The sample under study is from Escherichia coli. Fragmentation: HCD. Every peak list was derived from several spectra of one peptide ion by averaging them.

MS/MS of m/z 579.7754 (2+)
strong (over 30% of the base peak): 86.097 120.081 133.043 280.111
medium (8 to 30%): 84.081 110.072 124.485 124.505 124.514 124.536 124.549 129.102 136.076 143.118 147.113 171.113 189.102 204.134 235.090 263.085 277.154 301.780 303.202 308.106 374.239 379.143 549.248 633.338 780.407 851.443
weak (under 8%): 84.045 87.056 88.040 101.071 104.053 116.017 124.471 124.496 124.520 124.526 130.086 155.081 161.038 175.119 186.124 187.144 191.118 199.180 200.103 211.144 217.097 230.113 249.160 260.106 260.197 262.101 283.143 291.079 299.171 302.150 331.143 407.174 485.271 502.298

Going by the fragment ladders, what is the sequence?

Precursor: m/z 579.7754; charge: 2+; neutral mass: 1157.536 Da.

With water plus a proton (19.018) as the starting point, the y ladder from the C-terminus reads:
y1 147.113: +128.095 = K
y2 204.134: +57.021 = G
y3 303.202: +99.068 = V
y4 374.239: +71.037 = A
y5 502.298: +128.059 = Q
y6 633.338: +131.040 = M
y7 780.407: +147.069 = F
y8 851.443: +71.036 = A
How far from the last y ion to MH+? 307.10 = an unresolved gap

With a proton (1.007) as the starting point, the b ladder from the N-terminus reads:
b ion 308.106: +307.099 = an unresolved gap
b ion 379.143: +71.037 = A

Putting the steps together: {307.099}AFMQAVGK. This is not a full sequence.

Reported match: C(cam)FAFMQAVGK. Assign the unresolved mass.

307.099 Da is C(cam)F, whose residues add up to 307.099.
Calculated mass 1157.536 Da; observed 1157.536 Da.

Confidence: firm
What each peak is:
- a2, 280.111
- imm F, 120.081
- a1, 133.043
- b3, 379.143
- y2, 204.134
- b2, 308.106
- y8, 851.443
- y1-H2O, 129.102
- y3, 303.202
- y4, 374.239
- y7, 780.407
- y6, 633.338
- int. AV-CO, 143.118
- int. AV, 171.113
- y1, 147.113
- imm K-NH3, 84.081
- int. MQA, 331.143
- imm Q, 101.071
- int. MQ, 260.106
- imm Q-NH3, 84.045
- y2-H2O, 186.124
- y5, 502.298
- int. FMQ, 407.174
- y1-NH3, 130.086
- y5-NH3, 485.271
- int. QA, 200.103
- imm M, 104.053
- int. QAV, 299.171